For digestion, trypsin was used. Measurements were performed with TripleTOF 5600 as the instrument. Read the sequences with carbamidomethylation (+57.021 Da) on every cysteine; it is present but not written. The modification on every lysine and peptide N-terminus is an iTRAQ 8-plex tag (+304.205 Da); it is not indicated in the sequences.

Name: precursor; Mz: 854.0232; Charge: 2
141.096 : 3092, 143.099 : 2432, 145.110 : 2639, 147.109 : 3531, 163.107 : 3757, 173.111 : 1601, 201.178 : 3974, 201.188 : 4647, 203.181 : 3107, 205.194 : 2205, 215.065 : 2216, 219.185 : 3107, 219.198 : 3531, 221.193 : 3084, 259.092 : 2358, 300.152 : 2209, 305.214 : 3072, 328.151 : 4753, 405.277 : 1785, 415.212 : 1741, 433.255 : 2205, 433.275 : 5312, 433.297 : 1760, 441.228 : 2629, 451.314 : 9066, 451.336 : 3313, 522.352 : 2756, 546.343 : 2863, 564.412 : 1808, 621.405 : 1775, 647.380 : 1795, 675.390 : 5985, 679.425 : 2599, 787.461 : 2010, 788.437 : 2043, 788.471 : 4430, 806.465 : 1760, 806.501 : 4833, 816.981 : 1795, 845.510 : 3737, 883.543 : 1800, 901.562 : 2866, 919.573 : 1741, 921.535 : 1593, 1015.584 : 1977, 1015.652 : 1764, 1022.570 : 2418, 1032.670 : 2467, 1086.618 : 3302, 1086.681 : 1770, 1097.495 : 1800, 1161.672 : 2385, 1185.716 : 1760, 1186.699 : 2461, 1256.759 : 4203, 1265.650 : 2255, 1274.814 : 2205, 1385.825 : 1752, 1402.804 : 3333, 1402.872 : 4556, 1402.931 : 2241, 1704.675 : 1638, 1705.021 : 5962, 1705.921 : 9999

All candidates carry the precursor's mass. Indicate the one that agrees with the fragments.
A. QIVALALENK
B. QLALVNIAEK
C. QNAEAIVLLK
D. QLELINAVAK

The answer is D.

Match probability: 0.99
Annotation: 451.31 y1, 522.35 y2, 806.50 y5, 919.57 y6, 1032.67 y7, 1274.81 y9, 433.28 b1, 675.39 b3, 788.47 b4, 901.56 b5, 1185.72 b8, 1256.76 b9, 1015.65 y7-NH3, 883.54 b5-H2O, 405.28 a1, 845.51 prec-NH3++, 305.21 cleaved tag